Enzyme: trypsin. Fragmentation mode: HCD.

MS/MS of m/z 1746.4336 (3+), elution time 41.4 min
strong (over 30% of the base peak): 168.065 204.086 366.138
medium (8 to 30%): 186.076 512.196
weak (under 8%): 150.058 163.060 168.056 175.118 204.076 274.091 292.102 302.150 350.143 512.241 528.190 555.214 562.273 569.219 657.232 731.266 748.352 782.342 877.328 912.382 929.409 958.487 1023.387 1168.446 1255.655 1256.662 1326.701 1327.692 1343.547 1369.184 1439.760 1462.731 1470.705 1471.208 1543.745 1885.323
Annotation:
- HexNAc oxonium, 204.086
- HexHexNAc oxonium, 366.138
- HexNAc-2H2O oxonium, 168.065
- HexNAc-H2O oxonium, 186.076
- HexHexNAcFuc oxonium, 512.196
- y11+ iso1, 1256.662
- y11+, 1255.655
- y8+, 958.487
- Y1++ iso1, 1471.208
- Hex2HexNAc oxonium, 528.190
- y12+, 1326.701
- b7+, 782.342
- Y0++, 1369.184
- y5+, 562.273
- b8+, 929.409
- y6+, 748.352
- Y1++, 1470.705
- b5+, 555.214
- Y1+Fuc++, 1543.745
- b8-NH3+, 912.382
- y1+, 175.118
Potential peptides:
- NPNNDQVFPNGTLAPSIPIWGGSWR carrying about 2499 Da of N-glycan of unsettled composition, taking the precursor as the M+1 isotope peak (confidence 90%)
Measured neutral mass: 5236.279 Da